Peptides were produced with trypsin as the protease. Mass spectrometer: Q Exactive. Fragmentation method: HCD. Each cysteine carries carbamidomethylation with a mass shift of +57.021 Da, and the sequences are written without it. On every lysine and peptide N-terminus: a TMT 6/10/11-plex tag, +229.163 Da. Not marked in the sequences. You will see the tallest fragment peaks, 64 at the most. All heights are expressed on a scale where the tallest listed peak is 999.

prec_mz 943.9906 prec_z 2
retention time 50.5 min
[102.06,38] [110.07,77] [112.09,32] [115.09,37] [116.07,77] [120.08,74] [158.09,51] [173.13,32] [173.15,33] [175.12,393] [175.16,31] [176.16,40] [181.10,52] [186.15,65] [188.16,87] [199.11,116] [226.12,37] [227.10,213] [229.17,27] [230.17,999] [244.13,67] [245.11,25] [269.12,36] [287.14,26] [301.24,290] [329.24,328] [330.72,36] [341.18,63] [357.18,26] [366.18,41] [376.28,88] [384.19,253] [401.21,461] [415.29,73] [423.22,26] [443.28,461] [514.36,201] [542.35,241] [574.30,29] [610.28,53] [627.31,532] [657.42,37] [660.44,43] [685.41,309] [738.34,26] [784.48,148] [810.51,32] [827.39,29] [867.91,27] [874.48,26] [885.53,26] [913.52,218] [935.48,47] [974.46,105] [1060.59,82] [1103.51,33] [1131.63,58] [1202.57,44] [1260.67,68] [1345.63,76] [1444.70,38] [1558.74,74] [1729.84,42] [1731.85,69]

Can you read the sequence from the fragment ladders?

Neutral precursor mass: 1885.967 Da, from m/z 943.9906 at charge 2+.

y ions, from the C-terminus, starting at water plus a proton (19.018):
y1 175.12: +156.10 = R
y3 401.21: +226.09 = possibly E + P
y5 627.31: +226.10 = possibly E + P
y7 827.39: +200.08 = possibly A + E
y8 974.46: +147.07 = F
y9 1103.51: +129.05 = E
y10 1202.57: +99.06 = V
y11 1345.63: +143.06 = E(+14.02)
y12 1444.70: +99.07 = V
y13 1558.74: +114.04 = N
Gap from the last y ion to MH+: 328.23 = V with the terminal +229.16

For the b series, read from the N-terminus and start from a proton (1.007):
b1 329.24: +328.23 = V with the terminal +229.16
b2 443.28: +114.04 = N
b3 542.35: +99.07 = V
b4 685.41: +143.06 = E(+14.02)
b5 784.48: +99.07 = V
b6 913.52: +129.04 = E
b7 1060.59: +147.07 = F
b8 1131.63: +71.04 = A
b9 1260.67: +129.04 = E

Result: VNVE(+14.02)VEFAE[gap 226.10][gap 226.09]R, incomplete where a mass is shown.

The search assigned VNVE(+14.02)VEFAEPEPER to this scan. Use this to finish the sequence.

- PE: calculated 226.095, observed 226.10
- PE: calculated 226.095, observed 226.09
Peptide mass: 1885.962 Da (calculated).

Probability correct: 0.90
Ions assigned: 230.17 -> intact tag, 627.31 -> y5, 443.28 -> b2, 401.21 -> y3, 175.12 -> y1, 329.24 -> b1, 685.41 -> b4, 301.24 -> a1, 384.19 -> y3-NH3, 542.35 -> b3, 913.52 -> b6, 227.10 -> internal-EP, 514.36 -> a3, 784.48 -> b5, 199.11 -> internal-EP-CO, 974.46 -> y8, 1060.59 -> b7, 1345.63 -> y11, 1558.74 -> y13, 120.08 -> imm F, 415.29 -> a2, 1260.67 -> b9, 1131.63 -> b8, 610.28 -> y5-NH3, 158.09 -> y1-NH3, 935.48 -> prec-NH3^2, 1202.57 -> y10, 102.06 -> imm E, 1444.70 -> y12, 657.42 -> a4, 1103.51 -> y9, 112.09 -> imm R-NH3, 827.39 -> y7, 738.34 -> y6-H2O, 885.53 -> a6, 357.18 -> internal-NVE(+14.02), 287.14 -> y2-NH3